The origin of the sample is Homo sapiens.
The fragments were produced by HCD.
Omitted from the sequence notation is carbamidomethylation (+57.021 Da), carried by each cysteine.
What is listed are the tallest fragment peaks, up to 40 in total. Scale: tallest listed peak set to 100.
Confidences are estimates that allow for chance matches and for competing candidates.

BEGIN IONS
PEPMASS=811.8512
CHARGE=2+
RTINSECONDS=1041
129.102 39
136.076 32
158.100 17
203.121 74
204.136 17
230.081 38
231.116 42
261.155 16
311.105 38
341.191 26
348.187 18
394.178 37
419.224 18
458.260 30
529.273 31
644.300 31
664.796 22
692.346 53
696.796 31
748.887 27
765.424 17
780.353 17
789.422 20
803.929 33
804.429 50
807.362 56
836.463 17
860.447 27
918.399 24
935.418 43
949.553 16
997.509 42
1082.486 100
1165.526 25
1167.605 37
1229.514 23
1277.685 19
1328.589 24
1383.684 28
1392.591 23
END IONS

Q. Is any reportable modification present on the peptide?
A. Yes; oxidation on M4.

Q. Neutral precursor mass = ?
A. 1621.688 Da, where the mass equals 2 times (m/z − 1.00728).

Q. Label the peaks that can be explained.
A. y2 +GK (204.136), y3 +H (341.191), y5 +ST (529.273), y6 +D (644.300), y7 +Y (807.362), y8 +Q (935.418), y9 +F (1082.486), y10 +M(+15.99) (1229.514), y11 +Y (1392.591), y11++ (696.796), b2 +MV (231.116), b3 +Y (394.178), y1-H2O (129.102), y8-NH3 (918.399), y10-CH4SO (1165.526), y11-CH4SO (1328.589), y11-CH4SO++ (664.796), a2 (203.121), internal-YM(+15.99) (311.105), imm Y (136.076)

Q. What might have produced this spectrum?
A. MVYM(+15.99)FQYDSTHGK - 99%

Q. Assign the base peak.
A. The signal at m/z 1082.486 corresponds to y9, namely the last 9 residues (FQYDSTHGK), charge 1+.

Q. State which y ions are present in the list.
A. y2, y3, y5, y6, y7, y8, y9, y10 and y11.